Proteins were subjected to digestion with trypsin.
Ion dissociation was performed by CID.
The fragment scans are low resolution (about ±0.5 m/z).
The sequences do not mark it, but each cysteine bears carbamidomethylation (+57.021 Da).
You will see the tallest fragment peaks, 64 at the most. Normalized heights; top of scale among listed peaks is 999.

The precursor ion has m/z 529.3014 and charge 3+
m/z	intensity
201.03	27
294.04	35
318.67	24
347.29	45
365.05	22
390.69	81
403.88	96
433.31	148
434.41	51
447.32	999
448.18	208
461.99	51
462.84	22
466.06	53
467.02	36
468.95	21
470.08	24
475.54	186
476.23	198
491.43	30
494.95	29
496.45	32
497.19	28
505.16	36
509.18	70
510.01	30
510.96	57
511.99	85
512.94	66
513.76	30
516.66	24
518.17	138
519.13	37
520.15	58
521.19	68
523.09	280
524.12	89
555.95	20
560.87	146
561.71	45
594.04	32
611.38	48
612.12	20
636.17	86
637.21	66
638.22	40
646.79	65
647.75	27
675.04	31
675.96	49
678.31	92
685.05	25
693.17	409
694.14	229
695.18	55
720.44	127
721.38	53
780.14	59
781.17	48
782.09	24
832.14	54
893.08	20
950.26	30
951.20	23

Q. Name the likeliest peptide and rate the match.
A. {"FHLPVWLGIGTAFK": 0.99}

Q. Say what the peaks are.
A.
  294.04 y(2)
  365.05 y(3)
  466.06 y(4)
  523.09 y(5)
  636.17 y(6)
  693.17 y(7)
  403.88 y(8) 2+
  594.04 b(5)
  780.14 b(6)
  390.69 b(6) 2+
  447.32 b(7) 2+
  950.26 b(8)
  476.23 b(8) 2+
  560.87 b(10) 2+
  646.79 b(12) 2+
  720.44 b(13) 2+
  524.12 y(5) 13C
  694.14 y(7) 13C
  951.20 b(8) 13C

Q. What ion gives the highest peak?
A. m/z 447.32 is identified as b(7) 2+, representing the first 7 residues (FHLPVWL), charge 2+.

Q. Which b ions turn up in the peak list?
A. b5, b6, b7, b8, b10, b12 and b13.

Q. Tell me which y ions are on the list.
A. y2, y3, y4, y5, y6, y7 and y8.